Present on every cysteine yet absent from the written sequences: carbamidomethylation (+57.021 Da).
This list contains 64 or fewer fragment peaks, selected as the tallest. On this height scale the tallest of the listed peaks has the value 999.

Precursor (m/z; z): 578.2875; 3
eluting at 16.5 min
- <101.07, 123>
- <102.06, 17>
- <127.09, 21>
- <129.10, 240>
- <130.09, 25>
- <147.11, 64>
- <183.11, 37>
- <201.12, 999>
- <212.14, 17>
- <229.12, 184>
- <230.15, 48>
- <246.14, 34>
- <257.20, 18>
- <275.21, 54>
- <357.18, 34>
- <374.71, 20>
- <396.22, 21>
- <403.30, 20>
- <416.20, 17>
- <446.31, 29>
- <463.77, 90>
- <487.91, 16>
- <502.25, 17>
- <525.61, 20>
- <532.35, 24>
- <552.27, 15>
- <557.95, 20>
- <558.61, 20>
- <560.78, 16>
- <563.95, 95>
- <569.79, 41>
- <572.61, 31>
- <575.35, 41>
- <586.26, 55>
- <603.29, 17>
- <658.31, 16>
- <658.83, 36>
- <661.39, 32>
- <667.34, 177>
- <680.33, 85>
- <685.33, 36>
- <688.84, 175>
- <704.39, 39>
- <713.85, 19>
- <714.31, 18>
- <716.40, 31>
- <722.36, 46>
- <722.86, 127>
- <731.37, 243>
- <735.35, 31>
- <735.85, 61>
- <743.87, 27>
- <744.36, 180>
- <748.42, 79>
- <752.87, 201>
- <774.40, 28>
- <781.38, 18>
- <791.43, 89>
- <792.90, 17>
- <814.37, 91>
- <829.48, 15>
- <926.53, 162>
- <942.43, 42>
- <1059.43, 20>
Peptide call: DLQGRDEQSEEK(carb)KK (very strong, 98%)
Chemical formula: C69H117N23O29 | Backbone bonds with an ion: 10 of 13 | From protein: Myosin-9 (MYH9, P35579) | Position in protein: 1572-1585
Fragment assignments: y1+ +K (147.11), y2+ +K (275.21), y3+ +K(carb) (446.31), y4+ +E (575.35), y5+ +E (704.39), y6+ +S (791.43), y6++ (396.22), y11++ (688.84), y12++ +Q (752.87), y12+++ (502.25), b2+ +DL (229.12), b3+ +Q (357.18), b6+ +GRD (685.33), b7+ +E (814.37), b8+ +Q (942.43), y1-H2O+ (129.10), y1-NH3+ (130.09), y2-H2O+ (257.20), y6-NH3+ (774.40), y11-NH3++ (680.33), y12-H2O++ (743.87), y12-NH3++ (744.36), a2+ (201.12), precursor-NH3+++ (572.61), imm(Q) (101.07), imm(E) (102.06)

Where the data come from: Species of origin: Homo sapiens. The enzyme used for digestion was trypsin. Fragmentation used: HCD.